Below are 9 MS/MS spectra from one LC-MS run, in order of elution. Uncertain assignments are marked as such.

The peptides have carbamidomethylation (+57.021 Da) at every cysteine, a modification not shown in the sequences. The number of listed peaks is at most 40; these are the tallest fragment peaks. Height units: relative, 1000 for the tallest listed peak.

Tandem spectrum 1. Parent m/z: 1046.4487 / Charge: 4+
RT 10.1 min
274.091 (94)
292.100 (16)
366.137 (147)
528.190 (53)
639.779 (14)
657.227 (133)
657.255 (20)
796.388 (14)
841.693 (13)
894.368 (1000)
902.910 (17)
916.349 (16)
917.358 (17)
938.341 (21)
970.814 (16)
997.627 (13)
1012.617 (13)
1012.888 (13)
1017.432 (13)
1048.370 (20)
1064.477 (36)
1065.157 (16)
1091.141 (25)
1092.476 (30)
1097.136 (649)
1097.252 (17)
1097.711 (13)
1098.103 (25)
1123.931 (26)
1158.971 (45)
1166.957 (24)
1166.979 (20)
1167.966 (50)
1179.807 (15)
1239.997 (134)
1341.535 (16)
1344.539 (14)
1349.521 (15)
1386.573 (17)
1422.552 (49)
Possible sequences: unassigned

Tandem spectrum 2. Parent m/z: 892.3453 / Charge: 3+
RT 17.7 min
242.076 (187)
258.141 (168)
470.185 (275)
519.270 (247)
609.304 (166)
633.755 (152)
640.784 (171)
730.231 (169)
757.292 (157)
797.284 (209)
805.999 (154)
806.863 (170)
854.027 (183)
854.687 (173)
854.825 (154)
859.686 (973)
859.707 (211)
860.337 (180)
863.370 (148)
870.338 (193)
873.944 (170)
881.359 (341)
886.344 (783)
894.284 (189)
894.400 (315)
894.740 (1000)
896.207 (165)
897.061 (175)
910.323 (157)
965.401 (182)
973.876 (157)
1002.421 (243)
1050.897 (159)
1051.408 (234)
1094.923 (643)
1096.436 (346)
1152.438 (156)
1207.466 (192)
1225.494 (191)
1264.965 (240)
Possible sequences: no reliable match

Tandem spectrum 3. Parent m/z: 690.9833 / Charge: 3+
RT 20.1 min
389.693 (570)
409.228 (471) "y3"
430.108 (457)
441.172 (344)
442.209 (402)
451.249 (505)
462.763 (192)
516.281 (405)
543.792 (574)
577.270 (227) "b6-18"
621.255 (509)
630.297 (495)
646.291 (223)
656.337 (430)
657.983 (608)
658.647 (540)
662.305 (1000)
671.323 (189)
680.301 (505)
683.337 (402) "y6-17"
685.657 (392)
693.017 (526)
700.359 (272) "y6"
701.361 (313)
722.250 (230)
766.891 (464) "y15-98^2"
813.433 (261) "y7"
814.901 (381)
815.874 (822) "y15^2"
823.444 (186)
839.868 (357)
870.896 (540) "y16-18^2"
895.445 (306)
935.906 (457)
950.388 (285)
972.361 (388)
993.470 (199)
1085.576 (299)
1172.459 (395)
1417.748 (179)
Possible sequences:
1. SPQQPGS(ph)PQPSSLPGHPHR [0.25]
2. SPQQPGSPQPS(ph)SLPGHPHR [0.15]
3. SPQQPGSPQPSS(ph)LPGHPHR [0.15]
Positional isomers that this scan does not fully resolve.

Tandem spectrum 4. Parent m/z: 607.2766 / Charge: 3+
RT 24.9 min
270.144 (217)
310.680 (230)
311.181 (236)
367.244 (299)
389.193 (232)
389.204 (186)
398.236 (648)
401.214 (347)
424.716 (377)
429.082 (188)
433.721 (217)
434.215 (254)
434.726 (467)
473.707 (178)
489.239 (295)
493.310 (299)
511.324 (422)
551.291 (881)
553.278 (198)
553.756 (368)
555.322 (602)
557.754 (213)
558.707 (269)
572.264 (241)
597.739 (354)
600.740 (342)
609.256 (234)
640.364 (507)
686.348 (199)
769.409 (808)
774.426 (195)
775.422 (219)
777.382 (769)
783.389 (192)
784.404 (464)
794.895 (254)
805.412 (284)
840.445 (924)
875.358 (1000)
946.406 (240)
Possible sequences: unassigned

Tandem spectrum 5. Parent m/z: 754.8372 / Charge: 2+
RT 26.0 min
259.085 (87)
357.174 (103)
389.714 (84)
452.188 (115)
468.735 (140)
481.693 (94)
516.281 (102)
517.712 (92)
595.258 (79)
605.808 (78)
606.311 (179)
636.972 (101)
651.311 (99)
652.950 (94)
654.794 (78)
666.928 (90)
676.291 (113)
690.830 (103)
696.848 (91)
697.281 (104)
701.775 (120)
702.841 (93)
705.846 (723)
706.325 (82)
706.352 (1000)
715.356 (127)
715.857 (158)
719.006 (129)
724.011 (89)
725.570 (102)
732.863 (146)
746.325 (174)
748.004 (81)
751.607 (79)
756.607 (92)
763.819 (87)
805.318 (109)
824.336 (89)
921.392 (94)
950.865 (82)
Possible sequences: unidentified

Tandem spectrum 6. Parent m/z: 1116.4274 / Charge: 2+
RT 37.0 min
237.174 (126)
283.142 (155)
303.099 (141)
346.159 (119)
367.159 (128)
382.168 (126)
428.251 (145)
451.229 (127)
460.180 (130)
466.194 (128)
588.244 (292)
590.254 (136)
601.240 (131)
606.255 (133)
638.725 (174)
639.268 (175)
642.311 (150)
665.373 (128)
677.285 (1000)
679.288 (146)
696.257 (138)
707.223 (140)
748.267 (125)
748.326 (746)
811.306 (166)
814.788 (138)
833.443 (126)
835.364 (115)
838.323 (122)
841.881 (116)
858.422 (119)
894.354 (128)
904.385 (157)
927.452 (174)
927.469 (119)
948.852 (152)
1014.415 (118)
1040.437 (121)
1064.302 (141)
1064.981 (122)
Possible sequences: no confident match

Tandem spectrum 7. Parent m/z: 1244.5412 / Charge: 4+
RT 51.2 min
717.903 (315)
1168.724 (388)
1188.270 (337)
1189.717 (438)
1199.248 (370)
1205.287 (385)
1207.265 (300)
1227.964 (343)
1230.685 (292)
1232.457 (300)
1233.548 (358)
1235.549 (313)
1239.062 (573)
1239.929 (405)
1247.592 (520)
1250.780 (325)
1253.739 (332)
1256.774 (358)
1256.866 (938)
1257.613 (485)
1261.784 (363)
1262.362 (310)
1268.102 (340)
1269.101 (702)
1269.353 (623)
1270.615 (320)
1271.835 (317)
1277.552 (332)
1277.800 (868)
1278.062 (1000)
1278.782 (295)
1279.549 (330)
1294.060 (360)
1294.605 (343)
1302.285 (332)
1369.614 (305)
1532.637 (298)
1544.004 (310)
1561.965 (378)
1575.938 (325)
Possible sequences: no confident match

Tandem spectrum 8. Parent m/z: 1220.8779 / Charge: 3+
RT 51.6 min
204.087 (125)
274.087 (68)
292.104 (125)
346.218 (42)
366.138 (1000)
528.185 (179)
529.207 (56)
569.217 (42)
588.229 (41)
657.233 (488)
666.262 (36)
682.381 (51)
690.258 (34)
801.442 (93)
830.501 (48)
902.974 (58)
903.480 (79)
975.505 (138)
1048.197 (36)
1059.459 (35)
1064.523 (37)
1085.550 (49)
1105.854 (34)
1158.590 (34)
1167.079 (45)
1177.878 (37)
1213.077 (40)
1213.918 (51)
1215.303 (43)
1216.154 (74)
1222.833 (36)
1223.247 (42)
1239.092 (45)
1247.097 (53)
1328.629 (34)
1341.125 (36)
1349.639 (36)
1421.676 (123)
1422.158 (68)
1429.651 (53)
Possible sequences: no peptide assigned

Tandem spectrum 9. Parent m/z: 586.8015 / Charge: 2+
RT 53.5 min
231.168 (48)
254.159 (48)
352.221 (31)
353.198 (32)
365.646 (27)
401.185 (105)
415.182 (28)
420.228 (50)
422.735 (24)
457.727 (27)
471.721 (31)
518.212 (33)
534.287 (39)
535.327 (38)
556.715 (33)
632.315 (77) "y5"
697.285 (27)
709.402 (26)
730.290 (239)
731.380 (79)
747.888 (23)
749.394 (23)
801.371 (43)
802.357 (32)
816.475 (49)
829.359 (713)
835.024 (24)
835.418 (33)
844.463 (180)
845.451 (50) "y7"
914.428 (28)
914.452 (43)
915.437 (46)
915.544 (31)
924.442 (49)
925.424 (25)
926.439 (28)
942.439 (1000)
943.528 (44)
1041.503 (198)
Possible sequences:
1. MVPRGCLSPR [0.55]

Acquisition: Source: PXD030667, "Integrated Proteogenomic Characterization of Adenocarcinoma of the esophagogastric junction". Sample organism: Homo sapiens. The peptides come from proteins digested with trypsin. The instrument used was autoflex.